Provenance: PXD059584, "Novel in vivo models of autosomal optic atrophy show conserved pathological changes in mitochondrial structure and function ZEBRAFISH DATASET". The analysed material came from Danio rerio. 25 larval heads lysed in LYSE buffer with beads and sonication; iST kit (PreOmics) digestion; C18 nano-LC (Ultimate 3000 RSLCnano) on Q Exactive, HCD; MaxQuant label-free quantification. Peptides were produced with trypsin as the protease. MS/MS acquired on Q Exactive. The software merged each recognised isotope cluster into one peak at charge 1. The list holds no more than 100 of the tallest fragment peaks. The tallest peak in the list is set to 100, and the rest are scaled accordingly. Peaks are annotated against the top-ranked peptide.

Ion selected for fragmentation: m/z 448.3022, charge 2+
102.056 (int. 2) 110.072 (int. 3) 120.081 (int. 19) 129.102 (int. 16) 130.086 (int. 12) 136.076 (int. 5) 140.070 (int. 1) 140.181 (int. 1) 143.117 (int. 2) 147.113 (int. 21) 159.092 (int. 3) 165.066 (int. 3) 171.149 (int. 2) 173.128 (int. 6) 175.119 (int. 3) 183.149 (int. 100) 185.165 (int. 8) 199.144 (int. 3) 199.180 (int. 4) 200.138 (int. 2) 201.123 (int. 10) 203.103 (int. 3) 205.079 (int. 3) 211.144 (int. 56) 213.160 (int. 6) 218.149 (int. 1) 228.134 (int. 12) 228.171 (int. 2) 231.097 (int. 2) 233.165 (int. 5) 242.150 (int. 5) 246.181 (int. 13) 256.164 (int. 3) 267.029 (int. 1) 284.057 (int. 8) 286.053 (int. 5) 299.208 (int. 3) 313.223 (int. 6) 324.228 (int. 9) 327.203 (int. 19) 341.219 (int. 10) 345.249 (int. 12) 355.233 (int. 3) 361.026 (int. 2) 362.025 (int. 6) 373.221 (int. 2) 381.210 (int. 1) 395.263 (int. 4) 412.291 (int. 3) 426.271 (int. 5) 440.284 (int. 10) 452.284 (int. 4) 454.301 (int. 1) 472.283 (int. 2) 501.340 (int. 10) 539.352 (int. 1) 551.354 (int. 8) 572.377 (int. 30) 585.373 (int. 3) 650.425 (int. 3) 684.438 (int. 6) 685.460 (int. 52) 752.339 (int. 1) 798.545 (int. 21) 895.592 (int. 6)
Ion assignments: 147.113 (y1), 246.181 (y2), 345.249 (y3), 501.340 (y5), 572.377 (y6), 685.460 (y7), 798.545 (y8), 211.144 (b2), 324.228 (b3), 395.263 (b4), 452.284 (b5), 551.354 (b6), 650.425 (b7), 129.102 (y1-H2O), 130.086 (y1-NH3), 228.171 (y2-H2O), 183.149 (a2), 895.592 (precursor), 171.149 (internal VV-CO), 199.144 (internal VV), 228.134 (internal AGV), 242.150 (internal IAG), 256.164 (internal GVV), 327.203 (internal AGVV), 341.219 (internal IAGV), 355.233 (internal LIAG)
Proposed sequence: PLIAGVVVK
Posterior probability: 0.99
Modified residues: none
Protein match: Cytochrome b-c1 complex subunit Rieske, mitochondrial (uqcrfs1, A7MCR1)
Location: 28-36
Precursor neutral mass: 894.590 Da